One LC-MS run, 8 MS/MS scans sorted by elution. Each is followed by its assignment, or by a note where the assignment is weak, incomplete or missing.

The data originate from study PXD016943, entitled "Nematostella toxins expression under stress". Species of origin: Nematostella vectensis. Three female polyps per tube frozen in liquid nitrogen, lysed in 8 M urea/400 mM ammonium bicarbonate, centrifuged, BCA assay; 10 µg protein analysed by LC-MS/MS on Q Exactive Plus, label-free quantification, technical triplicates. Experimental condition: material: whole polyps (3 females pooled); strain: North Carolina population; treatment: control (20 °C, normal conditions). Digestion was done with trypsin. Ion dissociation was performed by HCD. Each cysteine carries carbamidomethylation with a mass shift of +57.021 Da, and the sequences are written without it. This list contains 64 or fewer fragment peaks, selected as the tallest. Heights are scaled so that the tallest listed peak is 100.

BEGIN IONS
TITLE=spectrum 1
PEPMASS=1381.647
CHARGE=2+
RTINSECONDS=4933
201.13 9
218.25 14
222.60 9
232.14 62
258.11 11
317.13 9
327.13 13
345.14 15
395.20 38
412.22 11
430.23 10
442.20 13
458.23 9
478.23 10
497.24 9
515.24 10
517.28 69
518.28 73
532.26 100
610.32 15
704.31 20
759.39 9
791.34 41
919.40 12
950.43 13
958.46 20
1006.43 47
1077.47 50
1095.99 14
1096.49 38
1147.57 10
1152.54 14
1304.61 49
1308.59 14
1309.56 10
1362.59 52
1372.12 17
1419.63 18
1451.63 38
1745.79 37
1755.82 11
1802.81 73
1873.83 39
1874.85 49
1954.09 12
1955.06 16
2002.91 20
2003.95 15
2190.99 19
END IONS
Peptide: AGESILGMQAGPTQDQVASQSGDHYGR picked at isotope +2
How sure: high, 98%
Interpreted peaks: 232.14 (y2); 395.20 (y3); 532.26 (y4); 704.31 (y6); 791.34 (y7); 919.40 (y8); 1006.43 (y9); 1077.47 (y10); 1304.61 (y12); 1419.63 (y13); 1745.79 (y16); 1802.81 (y17); 1873.83 (y18); 258.11 (b3); 345.14 (b4); 458.23 (b5); 958.46 (b10); 515.24 (y4-NH3); 327.13 (b4-H2O); 610.32 (b7-H2O); 430.23 (a5); 1372.12 (prec-NH3²⁺); 201.13 (int(SI)); 317.13 (int(GMQ)); 442.20 (int(PTQD)); 1874.85 (y18 M+1)

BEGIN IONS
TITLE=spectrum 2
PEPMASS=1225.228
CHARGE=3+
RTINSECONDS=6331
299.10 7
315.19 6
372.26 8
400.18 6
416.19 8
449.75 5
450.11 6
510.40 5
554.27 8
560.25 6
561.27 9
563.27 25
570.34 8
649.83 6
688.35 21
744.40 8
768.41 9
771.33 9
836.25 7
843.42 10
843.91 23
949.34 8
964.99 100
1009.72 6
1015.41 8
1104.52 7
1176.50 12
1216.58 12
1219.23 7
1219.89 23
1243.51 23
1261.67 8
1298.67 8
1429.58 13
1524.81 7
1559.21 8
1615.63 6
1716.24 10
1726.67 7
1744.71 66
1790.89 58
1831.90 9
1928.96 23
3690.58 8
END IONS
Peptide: KPEDWDDEIDGEWEPPMIDNPEYKGEWKPK picked at isotope +1
How sure: fairly high, 90%
Interpreted peaks: 372.26 (y3); 744.40 (y6); 1261.67 (y10); 688.35 (y11²⁺); 1831.90 (y15); 1928.96 (y16); 964.99 (y16²⁺); 771.33 (b6); 1015.41 (b8); 1243.51 (b10); 1429.58 (b12); 1744.71 (b14); 1726.67 (b14-H2O); 1219.23 (prec-NH3³⁺); 554.27 (int(PPMID))

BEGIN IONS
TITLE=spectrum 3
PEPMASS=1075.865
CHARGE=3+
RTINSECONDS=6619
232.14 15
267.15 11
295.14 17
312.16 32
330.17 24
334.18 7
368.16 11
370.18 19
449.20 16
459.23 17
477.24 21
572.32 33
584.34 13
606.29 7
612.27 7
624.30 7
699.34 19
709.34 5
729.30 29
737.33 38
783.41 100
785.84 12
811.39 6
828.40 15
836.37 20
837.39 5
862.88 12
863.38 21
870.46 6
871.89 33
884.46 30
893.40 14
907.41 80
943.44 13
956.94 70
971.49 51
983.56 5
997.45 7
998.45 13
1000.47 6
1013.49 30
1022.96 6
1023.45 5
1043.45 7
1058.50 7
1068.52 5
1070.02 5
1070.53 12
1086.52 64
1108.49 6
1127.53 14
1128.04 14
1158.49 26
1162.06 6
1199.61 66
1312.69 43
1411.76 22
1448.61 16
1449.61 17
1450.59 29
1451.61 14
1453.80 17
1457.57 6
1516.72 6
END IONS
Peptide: YDDGDRIAHDPSDITAAVILDSTPNPGSVGR picked at isotope +1
How sure: high, 99%
Interpreted peaks: 232.14 (y2); 572.32 (y6); 783.41 (y8); 884.46 (y9); 971.49 (y10); 1086.52 (y11); 1199.61 (y12); 1312.69 (y13); 1411.76 (y14); 1043.45 (b9); 1158.49 (b10); 729.30 (b13²⁺); 785.84 (b14²⁺); 836.37 (b15²⁺); 871.89 (b16²⁺); 907.41 (b17²⁺); 956.94 (b18²⁺); 1013.49 (b19²⁺); 1070.02 (b20²⁺); 1127.53 (b21²⁺); 1068.52 (y11-H2O); 862.88 (b16-H2O²⁺); 863.38 (b16-NH3²⁺); 1162.06 (b22-H2O²⁺); 1516.72 (b30-H2O²⁺); 312.16 (int(DIT-H2O)); 330.17 (int(DIT)); 1070.53 (b20²⁺ M+1)

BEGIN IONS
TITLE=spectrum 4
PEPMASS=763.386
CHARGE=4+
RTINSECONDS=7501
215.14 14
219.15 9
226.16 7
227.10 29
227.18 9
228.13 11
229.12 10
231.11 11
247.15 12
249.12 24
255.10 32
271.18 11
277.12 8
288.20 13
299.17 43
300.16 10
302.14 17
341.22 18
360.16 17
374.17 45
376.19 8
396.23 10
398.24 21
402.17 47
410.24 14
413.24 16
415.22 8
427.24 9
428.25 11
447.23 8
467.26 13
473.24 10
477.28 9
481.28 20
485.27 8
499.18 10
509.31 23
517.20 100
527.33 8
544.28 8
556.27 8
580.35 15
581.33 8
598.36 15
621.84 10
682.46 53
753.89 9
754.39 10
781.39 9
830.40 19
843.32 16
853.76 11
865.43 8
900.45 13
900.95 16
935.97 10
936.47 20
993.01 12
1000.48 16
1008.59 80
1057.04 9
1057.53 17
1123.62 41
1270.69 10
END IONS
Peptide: EFTLAFVELPKDPDQAEDAMEELQKR picked at isotope +1
How sure: low, 55%
Interpreted peaks: 830.40 (y14²⁺); 1000.48 (y17²⁺); 853.76 (y22³⁺); 277.12 (b2); 527.33 (y4-NH3); 360.16 (b3-H2O); 473.24 (b4-H2O); 544.28 (b5-H2O); 249.12 (a2)

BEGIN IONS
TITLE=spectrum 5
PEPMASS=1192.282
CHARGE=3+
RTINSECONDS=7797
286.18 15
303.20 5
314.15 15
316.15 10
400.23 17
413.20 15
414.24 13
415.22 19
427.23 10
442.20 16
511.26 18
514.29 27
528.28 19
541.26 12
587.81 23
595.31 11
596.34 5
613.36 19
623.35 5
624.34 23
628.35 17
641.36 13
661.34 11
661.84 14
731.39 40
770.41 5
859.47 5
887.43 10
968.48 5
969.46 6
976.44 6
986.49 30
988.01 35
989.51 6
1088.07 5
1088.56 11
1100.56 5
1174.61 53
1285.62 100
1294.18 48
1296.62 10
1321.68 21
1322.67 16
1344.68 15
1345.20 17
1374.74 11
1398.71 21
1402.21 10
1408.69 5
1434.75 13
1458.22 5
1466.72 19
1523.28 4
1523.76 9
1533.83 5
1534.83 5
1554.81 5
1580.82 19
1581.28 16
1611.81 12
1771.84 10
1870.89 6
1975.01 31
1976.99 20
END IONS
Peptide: TLAQNLEDTPSLDSIPTQDVIFPMSKPFSPAGR picked at isotope +2
How sure: high, 99%
Interpreted peaks: 400.23 (y4); 731.39 (y7); 859.47 (y8); 1174.61 (y11); 587.81 (y11²⁺); 1321.68 (y12); 661.34 (y12²⁺); 1434.75 (y13); 1533.83 (y14); 1975.01 (y18); 988.01 (y18²⁺); 1088.07 (y20²⁺); 1294.18 (y24²⁺); 1344.68 (y25²⁺); 1402.21 (y26²⁺); 1466.72 (y27²⁺); 1523.28 (y28²⁺); 286.18 (b3); 414.24 (b4); 528.28 (b5); 641.36 (b6); 770.41 (b7); 986.49 (b9); 1458.22 (y27-NH3²⁺); 511.26 (b5-NH3); 623.35 (b6-H2O); 624.34 (b6-NH3); 968.48 (b9-H2O); 969.46 (b9-NH3); 613.36 (a6); 314.15 (int(AQN)); 316.15 (int(SLD)); 413.20 (int(PSLD)); 427.23 (int(LAQN)); 442.20 (int(PTQD)); 541.26 (int(PTQDV)); 661.84 (y12²⁺ M+1); 1534.83 (y14 M+1)

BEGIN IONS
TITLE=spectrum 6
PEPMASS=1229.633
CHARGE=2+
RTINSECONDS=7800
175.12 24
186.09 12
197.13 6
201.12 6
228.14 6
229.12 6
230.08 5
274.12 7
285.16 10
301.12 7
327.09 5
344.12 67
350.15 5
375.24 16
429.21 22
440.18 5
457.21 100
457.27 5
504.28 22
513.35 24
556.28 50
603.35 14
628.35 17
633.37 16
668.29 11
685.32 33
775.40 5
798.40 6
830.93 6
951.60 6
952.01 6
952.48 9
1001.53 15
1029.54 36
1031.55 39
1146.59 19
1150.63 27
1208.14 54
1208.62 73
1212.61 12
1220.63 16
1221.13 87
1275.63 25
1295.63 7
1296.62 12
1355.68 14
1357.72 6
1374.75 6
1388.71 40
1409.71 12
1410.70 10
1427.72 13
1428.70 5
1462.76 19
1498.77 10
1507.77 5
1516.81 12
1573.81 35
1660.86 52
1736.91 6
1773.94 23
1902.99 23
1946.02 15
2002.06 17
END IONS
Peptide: (carb)-DANIVELSGKLEDSNNLVESLR
How sure: medium, 80%
Interpreted peaks: 175.12 (y1); 375.24 (y3); 504.28 (y4); 603.35 (y5); 1031.55 (y9); 1146.59 (y10); 1275.63 (y11); 1388.71 (y12); 1516.81 (y13); 1573.81 (y14); 1660.86 (y15); 830.93 (y15²⁺); 1773.94 (y16); 1902.99 (y17); 952.01 (y17²⁺); 2002.06 (y18); 1001.53 (y18²⁺); 1150.63 (y21²⁺); 230.08 (b2); 344.12 (b3); 457.21 (b4); 556.28 (b5); 685.32 (b6); 798.40 (b7); 1427.72 (b13); 327.09 (b3-NH3); 440.18 (b4-NH3); 668.29 (b6-NH3); 1409.71 (b13-H2O); 1410.70 (b13-NH3); 429.21 (a4); 1220.63 (prec-H2O²⁺); 1221.13 (prec-NH3²⁺); 186.09 (int(AN)); 201.12 (int(LS)); 228.14 (int(NI)); 229.12 (int(VE))

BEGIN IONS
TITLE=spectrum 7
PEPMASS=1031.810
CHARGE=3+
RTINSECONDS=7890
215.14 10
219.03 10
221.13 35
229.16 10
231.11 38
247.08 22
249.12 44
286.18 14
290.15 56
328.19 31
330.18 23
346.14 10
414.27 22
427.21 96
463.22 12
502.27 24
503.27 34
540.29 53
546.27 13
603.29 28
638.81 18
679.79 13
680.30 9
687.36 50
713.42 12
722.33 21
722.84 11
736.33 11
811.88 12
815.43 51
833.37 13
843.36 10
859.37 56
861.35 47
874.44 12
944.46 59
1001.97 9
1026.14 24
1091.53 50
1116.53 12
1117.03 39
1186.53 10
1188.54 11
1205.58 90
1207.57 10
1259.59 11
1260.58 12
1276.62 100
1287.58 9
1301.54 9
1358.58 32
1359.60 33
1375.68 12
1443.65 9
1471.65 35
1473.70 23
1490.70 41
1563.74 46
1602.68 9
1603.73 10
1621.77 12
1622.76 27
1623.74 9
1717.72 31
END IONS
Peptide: FTVDCTHPVEDGIMDVANFEQFLHDR picked at isotope +1
How sure: high, 99%
Interpreted peaks: 290.15 (y2); 427.21 (y3); 540.29 (y4); 687.36 (y5); 815.43 (y6); 944.46 (y7); 1091.53 (y8); 546.27 (y8²⁺); 1205.58 (y9); 603.29 (y9²⁺); 1276.62 (y10); 638.81 (y10²⁺); 1375.68 (y11); 1490.70 (y12); 1621.77 (y13); 1116.53 (y19²⁺); 249.12 (b2); 463.22 (b4); 861.35 (b7); 1186.53 (b10); 1301.54 (b11); 1358.58 (b12); 679.79 (b12²⁺); 1471.65 (b13); 736.33 (b13²⁺); 1602.68 (b14); 1717.72 (b15); 859.37 (b15²⁺); 1188.54 (y9-NH3); 1259.59 (y10-NH3); 1473.70 (y12-NH3); 1603.73 (y13-H2O); 231.11 (b2-H2O); 330.18 (b3-H2O); 843.36 (b7-H2O); 221.13 (a2); 833.37 (a7); 247.08 (int(MD)); 346.14 (int(MDV)); 1117.03 (y19²⁺ M+1); 1622.76 (y13 M+1)

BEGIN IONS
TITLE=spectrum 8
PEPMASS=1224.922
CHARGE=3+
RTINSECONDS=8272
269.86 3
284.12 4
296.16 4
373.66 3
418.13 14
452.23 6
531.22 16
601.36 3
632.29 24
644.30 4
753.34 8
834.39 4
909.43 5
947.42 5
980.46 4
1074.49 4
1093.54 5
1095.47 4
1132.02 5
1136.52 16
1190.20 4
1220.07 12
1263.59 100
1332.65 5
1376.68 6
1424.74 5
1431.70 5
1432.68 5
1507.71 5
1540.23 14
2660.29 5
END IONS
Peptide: LLEEYADSNTPVGVDLSSGEAM(ox)IPADAGVWDNYR picked at isotope +2
How sure: low, 55%
Not ruled out: LLEEYADSNTP(ox)VGVDLSSGEAMIPADAGVWDNYR picked at isotope +2 (very low, 35%)
These differ only in where the modification sits.
Interpreted peaks for the first candidate: 452.23 (y3); 284.12 (y4²⁺); 753.34 (y5); 909.43 (y7); 980.46 (y8); 1095.47 (y9); 1263.59 (y11); 632.29 (y11²⁺); 1376.68 (y12); 834.39 (b7); 1136.52 (b10); 1332.65 (b12)